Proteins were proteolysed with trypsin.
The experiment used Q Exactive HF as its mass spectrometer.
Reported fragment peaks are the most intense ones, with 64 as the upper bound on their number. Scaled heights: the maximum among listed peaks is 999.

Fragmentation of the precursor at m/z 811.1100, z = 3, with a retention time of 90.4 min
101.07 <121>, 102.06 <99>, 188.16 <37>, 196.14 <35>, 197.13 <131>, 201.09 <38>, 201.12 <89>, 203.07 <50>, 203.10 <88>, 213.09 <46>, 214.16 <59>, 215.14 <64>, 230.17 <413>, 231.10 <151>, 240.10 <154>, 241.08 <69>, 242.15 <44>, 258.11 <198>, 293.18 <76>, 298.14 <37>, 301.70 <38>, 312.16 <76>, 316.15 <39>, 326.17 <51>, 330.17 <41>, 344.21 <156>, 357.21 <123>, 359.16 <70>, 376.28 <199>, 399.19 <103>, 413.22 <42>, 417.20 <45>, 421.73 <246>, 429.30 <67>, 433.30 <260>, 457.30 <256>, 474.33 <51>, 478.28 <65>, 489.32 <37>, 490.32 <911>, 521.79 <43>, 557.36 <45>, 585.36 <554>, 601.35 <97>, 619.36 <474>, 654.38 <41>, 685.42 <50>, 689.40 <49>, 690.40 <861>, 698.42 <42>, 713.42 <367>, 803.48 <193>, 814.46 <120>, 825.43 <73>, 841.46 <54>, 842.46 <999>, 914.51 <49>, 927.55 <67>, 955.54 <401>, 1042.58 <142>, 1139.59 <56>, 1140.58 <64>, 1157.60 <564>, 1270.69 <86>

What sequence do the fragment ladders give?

A neutral mass of 2430.308 Da follows from the precursor at m/z 811.1100 with charge 3+.

The y series goes from the C-terminus, and its starting value is water plus a proton (19.018):
y1 376.28: +357.26 = K(+229.16)
y2 433.30: +57.02 = G
y3 490.32: +57.02 = G
y4 619.36: +129.04 = E
y5 690.40: +71.04 = A
y6 803.48: +113.08 = L/I
Mass difference, last y ion to MH+: 1627.84 = unidentified residues

Start at 1.007 (a proton) and follow the b series from the N-terminus:
b1 344.21: +343.20 = N with the terminal +229.16
b2 457.30: +113.09 = L/I
b3 585.36: +128.06 = Q
b4 713.42: +128.06 = Q
b5 842.46: +129.04 = E
b6 955.54: +113.08 = L/I
b7 1042.58: +87.04 = S
b8 1157.60: +115.02 = D
b9 1270.69: +113.09 = L/I

Between the cleavages of b 1270.69 and y 803.48, by the precursor mass: 358.15 = unidentified residues

These singly charged ions give only part of the sequence: (tmt)-NLQQELSDL{358.15}LAEGGK(tmt). Leu and Ile weigh the same, so both are written L.

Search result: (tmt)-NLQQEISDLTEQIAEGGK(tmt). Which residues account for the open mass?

358.15 = TEQ (calculated 358.149)
Its calculated mass is 2430.301 Da, and the precursor gives 2430.308.

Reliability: 99%
Fragment ions: 842.46 (b5), 490.32 (y3), 690.40 (y5), 1157.60 (b8), 585.36 (b3), 619.36 (y4), 230.17 (intact tag), 955.54 (b6), 713.42 (b4), 433.30 (y2), 457.30 (b2), 376.28 (y1), 258.11 (int QE), 803.48 (y6), 344.21 (b1), 240.10 (int QE-H2O), 231.10 (int TE), 1042.58 (b7), 197.13 (int LT-H2O), 101.07 (Imm-Q), 814.46 (a5), 102.06 (Imm-E), 601.35 (y4-H2O), 201.12 (int IS), 203.10 (int TE-CO), 1270.69 (b9), 312.16 (int EIS-H2O), 825.43 (b5-NH3), 359.16 (int TEQ), 927.55 (a6), 429.30 (a2), 215.14 (int LT), 1140.58 (b8-NH3), 214.16 (int LQ-CO), 1139.59 (b8-H2O), 685.42 (a4), 203.07 (int SD), 914.51 (y7-NH3), 213.09 (int TE-H2O), 557.36 (a3), 417.20 (int SDLT), 242.15 (int LQ), 521.79 (y8-H2O^2), 330.17 (int EIS), 316.15 (int ISD), 201.09 (int AE), 298.14 (int ISD-H2O)